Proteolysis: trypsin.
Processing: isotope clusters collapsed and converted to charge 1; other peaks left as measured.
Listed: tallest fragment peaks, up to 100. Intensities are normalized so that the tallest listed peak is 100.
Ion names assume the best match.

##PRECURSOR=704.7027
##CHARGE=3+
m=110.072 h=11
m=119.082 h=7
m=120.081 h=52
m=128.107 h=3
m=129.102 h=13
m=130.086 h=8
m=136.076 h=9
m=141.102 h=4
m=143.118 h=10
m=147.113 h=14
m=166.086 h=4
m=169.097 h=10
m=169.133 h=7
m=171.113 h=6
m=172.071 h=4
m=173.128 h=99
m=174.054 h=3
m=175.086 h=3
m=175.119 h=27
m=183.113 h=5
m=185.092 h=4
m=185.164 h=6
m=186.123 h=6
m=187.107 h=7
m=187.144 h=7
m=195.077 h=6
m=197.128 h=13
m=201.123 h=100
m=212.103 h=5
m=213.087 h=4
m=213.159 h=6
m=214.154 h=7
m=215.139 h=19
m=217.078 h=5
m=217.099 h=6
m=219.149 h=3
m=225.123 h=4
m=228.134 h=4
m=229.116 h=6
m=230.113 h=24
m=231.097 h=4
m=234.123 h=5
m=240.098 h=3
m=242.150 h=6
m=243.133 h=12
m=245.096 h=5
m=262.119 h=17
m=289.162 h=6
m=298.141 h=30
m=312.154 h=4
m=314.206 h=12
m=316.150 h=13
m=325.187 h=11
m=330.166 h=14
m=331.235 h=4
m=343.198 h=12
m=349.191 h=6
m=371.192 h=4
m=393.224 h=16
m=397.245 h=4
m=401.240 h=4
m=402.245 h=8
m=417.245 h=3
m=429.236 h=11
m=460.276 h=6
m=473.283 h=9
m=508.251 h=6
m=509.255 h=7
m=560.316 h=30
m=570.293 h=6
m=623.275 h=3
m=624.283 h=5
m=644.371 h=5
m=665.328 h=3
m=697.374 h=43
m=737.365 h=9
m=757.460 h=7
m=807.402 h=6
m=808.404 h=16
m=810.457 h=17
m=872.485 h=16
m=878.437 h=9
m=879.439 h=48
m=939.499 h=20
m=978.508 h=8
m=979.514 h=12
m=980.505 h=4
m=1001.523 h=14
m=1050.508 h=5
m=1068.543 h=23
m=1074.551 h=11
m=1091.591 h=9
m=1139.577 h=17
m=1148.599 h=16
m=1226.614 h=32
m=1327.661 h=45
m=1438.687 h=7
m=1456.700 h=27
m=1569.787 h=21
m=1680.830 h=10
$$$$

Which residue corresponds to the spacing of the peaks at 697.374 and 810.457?
Delta = 113.083; match: leucine or isoleucine (L/I) (residue mass 113.084).

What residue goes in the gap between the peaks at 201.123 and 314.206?
The interval measures 113.083 and matches leucine or isoleucine (L/I), residue mass 113.084.

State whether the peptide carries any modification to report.
No.

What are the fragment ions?
| m/z | ion |
|---|---|
| 110.072 | imm H |
| 173.128 | a2 |
| 175.119 | y1 |
| 183.113 | b2-H2O |
| 185.164 | int. VL-CO |
| 187.144 | int. LT-CO |
| 197.128 | int. LT-H2O |
| 201.123 | b2 |
| 212.103 | int. TQ-H2O |
| 213.087 | int. ET-H2O |
| 213.159 | int. VL |
| 214.154 | int. QL-CO |
| 215.139 | int. LT |
| 225.123 | int. LE-H2O |
| 228.134 | int. LN |
| 230.113 | int. TQ |
| 231.097 | int. ET |
| 242.150 | int. QL |
| 243.133 | int. LE |
| 289.162 | y2 |
| 314.206 | b3 |
| 325.187 | int. LTQ-H2O |
| 343.198 | int. LTQ |
| 349.191 | y6 2+ |
| 371.192 | int. QLE |
| 397.245 | b4-H2O |
| 402.245 | y3 |
| 473.283 | y4 |
| 560.316 | y5 |
| 570.293 | y10 2+ |
| 697.374 | y6 |
| 810.457 | y7 |
| 939.499 | y8 |
| 1068.543 | y9 |
| 1139.577 | y10 |
| 1226.614 | y11 |
| 1327.661 | y12 |
| 1438.687 | y13-H2O |
| 1456.700 | y13 |
| 1569.787 | y14 |
| 1680.830 | y15-NH3 |

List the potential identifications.
* TVLTQLETSAEEIHSALNR (almost certain, 99%)

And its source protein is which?
SFRICE_014899 (LOC118269838, A0A2H1V1H3, Spodoptera frugiperda), residues 130 to 148; the same sequence is also encoded elsewhere (other genes: 1).

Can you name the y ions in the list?
y1, y2, y3, y4, y5, y6, y7, y8, y9, y10, y11, y12, y13 and y14.

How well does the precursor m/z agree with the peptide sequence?
From the calculated m/z, 704.7026, an error of +0.2 ppm follows.